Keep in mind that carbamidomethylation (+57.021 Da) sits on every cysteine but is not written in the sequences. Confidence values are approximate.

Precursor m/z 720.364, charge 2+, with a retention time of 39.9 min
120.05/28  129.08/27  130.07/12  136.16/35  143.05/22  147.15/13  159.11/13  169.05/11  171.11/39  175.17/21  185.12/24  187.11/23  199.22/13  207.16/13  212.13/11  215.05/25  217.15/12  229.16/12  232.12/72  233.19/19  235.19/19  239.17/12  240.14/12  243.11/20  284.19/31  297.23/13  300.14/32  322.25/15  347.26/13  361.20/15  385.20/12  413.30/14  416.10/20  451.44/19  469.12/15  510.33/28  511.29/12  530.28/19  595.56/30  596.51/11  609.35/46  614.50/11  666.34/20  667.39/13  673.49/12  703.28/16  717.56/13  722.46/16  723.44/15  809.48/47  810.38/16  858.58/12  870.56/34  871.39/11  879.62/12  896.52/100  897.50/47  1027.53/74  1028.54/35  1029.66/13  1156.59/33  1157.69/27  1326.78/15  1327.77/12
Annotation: 175.17 -> y1, 232.12 -> y2, 347.26 -> y3, 510.33 -> y4, 609.35 -> y5, 722.46 -> y6, 809.48 -> y7, 896.52 -> y8, 1027.53 -> y9, 1156.59 -> y10, 1326.78 -> y12, 171.11 -> b2, 284.19 -> b3, 413.30 -> b4, 385.20 -> a4, 136.16 -> imm(Y), 511.29 -> y4 iso1, 810.38 -> y7 iso1, 897.50 -> y8 iso1, 1028.54 -> y9 iso1, 1157.69 -> y10 iso1, 1327.77 -> y12 iso1
Shortlist: {"IGLEMSSIVYDGR": 0.99}
Modified residues: none | Calculated mass: 1438.7126 Da | Bond coverage: 12 of 12 | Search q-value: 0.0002 | Source protein: Argininosuccinate synthase (argG, P57158)

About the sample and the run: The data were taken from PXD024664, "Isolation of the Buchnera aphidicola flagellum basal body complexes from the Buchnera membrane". The analysed material came from Buchnera aphidicola str. APS (Acyrthosiphon pisum). Recorded for this sample: strain: APS (symbiont of Acyrthosiphon pisum); material: Buchnera cells isolated from pea aphids; host: Acyrthosiphon pisum line LSR1, 4th instar. Proteolysis: trypsin. Which instrument? Orbitrap Fusion. Fragment m/z values are accurate only to about 0.5.